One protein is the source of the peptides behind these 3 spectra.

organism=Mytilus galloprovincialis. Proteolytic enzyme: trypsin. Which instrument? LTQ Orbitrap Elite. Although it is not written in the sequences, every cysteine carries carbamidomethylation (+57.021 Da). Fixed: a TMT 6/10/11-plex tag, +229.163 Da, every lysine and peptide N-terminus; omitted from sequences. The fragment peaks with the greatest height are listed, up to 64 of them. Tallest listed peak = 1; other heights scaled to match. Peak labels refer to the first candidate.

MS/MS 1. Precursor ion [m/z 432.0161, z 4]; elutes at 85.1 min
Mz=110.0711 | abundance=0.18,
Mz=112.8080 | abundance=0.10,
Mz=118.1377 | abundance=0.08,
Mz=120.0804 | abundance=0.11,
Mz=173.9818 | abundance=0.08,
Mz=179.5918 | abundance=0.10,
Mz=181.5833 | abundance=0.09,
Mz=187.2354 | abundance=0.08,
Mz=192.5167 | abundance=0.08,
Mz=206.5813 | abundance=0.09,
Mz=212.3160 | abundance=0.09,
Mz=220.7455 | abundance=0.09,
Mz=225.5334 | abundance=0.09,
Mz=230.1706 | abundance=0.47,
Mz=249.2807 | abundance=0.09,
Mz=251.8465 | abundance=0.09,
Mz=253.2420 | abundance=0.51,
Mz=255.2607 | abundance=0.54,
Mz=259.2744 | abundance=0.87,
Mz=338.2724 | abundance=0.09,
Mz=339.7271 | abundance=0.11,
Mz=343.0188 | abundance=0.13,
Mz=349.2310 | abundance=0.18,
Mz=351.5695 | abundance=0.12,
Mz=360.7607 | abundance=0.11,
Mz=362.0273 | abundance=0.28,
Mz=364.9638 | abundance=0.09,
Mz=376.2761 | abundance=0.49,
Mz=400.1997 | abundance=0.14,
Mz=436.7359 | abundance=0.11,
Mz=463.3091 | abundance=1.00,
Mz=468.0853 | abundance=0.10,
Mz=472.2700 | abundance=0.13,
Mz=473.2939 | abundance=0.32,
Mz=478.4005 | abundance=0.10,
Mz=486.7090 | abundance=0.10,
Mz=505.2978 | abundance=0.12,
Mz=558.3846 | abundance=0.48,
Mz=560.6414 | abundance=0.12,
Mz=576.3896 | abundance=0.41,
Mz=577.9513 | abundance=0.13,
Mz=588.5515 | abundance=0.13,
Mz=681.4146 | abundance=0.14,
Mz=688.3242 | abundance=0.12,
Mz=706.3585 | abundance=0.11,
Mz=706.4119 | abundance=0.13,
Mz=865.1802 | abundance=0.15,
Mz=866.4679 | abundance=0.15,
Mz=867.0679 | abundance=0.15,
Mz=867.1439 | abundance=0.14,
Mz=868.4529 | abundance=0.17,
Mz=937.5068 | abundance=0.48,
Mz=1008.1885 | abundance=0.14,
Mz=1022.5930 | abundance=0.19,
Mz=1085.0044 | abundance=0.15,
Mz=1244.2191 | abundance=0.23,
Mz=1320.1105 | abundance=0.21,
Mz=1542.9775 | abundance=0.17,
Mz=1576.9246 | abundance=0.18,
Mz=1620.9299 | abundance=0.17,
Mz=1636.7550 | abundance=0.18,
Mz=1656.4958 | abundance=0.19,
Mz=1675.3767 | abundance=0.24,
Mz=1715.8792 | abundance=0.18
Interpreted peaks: 376.2761 [y1]; 463.3091 [y2]; 576.3896 [y3]; 866.4679 [b5]; 937.5068 [b6]; 558.3846 [y3-18]; 110.0711 [H immonium]; 230.1706 [whole tag]
Peptide candidates:
* HLRDDAIVLSK: confident, 99%

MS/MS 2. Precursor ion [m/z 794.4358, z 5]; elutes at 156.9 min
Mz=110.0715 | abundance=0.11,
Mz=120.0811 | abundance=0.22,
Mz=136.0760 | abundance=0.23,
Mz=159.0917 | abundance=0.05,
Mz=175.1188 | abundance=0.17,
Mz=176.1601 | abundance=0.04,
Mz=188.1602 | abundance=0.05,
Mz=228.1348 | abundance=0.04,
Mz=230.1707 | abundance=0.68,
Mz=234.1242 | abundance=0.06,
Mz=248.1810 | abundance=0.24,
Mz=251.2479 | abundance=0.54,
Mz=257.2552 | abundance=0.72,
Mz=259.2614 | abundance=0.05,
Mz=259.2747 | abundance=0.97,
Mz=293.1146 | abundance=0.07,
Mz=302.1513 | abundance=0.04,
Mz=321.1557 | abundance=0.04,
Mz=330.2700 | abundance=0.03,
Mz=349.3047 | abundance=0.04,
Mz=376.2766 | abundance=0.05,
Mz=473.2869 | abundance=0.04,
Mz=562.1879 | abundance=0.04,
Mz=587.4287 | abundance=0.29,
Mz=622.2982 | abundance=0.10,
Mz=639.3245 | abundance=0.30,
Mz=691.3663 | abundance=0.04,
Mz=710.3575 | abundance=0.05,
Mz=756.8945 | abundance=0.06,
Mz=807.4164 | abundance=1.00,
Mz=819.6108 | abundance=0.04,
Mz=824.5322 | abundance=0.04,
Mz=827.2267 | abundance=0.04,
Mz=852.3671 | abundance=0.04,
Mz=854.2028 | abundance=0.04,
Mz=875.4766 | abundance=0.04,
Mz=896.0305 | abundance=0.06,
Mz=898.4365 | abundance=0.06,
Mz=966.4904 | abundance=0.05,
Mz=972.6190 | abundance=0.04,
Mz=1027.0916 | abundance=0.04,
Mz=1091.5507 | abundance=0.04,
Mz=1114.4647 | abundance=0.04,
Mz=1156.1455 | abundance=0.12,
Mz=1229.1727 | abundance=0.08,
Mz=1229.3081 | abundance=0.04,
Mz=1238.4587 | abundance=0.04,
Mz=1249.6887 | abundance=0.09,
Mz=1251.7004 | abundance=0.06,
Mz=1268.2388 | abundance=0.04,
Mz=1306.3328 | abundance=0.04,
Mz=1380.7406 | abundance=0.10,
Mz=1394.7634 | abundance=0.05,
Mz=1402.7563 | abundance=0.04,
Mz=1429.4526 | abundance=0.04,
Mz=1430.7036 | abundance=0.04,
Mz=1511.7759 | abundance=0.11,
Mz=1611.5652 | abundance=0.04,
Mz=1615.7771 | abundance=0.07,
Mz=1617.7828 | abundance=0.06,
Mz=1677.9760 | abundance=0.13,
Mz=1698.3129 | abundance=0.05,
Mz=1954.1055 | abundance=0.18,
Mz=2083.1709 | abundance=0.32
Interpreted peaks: 175.1188 [y1]; 639.3245 [y5]; 710.3575 [y6]; 807.4164 [y7]; 1251.7004 [y9]; 1380.7406 [y10]; 1511.7759 [y11]; 587.4287 [b1]; 1677.9760 [b9]; 896.0305 [b10^2]; 1954.1055 [b11]; 2083.1709 [b12]; 1229.1727 [b15^2]; 1402.7563 [b18^2]; 321.1557 [y2-17]; 622.2982 [y5-17]; 228.1348 [internal IN]; 293.1146 [internal YE]; 302.1513 [internal PGF]; 875.4766 [internal PFSAKD]; 120.0811 [F immonium]; 136.0760 [Y immonium]; 230.1707 [whole tag]
Peptide candidates:
* KPFSAKDESLYEINFMESKPAPGFYR: confident, 99%

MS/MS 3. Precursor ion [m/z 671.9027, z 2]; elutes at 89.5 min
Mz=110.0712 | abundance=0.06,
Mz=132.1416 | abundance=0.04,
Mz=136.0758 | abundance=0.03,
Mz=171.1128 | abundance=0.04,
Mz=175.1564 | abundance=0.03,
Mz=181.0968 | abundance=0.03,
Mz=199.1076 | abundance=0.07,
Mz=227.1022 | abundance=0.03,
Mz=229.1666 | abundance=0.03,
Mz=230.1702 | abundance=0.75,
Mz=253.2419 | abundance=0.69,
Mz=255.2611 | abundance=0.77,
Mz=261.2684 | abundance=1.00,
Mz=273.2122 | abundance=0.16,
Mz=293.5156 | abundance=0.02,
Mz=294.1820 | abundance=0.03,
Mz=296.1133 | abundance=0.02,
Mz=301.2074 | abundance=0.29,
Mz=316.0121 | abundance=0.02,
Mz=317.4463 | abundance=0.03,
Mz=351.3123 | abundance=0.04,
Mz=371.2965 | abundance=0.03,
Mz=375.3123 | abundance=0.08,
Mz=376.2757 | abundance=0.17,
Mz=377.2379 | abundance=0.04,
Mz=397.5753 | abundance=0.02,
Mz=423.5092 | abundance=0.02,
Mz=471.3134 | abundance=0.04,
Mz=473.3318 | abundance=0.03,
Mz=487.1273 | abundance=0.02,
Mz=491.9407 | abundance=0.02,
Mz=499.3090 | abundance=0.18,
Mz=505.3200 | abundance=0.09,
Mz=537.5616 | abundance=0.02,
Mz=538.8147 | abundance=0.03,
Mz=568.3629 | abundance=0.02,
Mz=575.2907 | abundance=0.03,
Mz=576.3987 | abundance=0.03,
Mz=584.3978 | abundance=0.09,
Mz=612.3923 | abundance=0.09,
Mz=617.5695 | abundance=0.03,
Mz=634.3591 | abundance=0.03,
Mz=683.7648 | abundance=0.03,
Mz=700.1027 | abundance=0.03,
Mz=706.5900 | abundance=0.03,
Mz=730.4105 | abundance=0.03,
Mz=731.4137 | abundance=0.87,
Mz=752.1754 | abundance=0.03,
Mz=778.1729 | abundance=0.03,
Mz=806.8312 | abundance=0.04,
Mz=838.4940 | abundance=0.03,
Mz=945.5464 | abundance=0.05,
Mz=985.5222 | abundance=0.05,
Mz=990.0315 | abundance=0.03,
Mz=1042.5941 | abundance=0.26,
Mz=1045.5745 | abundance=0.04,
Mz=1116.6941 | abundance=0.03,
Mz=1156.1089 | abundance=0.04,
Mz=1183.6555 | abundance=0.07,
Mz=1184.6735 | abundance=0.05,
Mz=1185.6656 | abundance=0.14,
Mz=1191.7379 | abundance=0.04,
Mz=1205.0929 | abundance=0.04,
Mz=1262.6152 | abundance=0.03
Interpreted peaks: 376.2757 [y1]; 505.3200 [y2]; 634.3591 [y3]; 731.4137 [y4]; 945.5464 [y6]; 1042.5941 [y7]; 301.2074 [b1]; 499.3090 [b3]; 612.3923 [b4]; 838.4940 [b6]; 273.2122 [a1]; 471.3134 [a3]; 584.3978 [a4]; 230.1702 [whole tag]
Peptide candidates:
* APTIPEEK: confident, 99%

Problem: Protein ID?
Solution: Dolichyl-diphosphooligosaccharide--protein glycosyltransferase subunit 2 (MGAL_10B046486, A0A8B6DX16).

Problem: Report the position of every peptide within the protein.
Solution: APTIPEEK (221-228), HLRDDAIVLSK (308-318), KPFSAKDESLYEINFMESKPAPGFYR (319-344).

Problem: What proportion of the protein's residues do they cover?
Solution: 7% coverage, from 45 of 652 residues.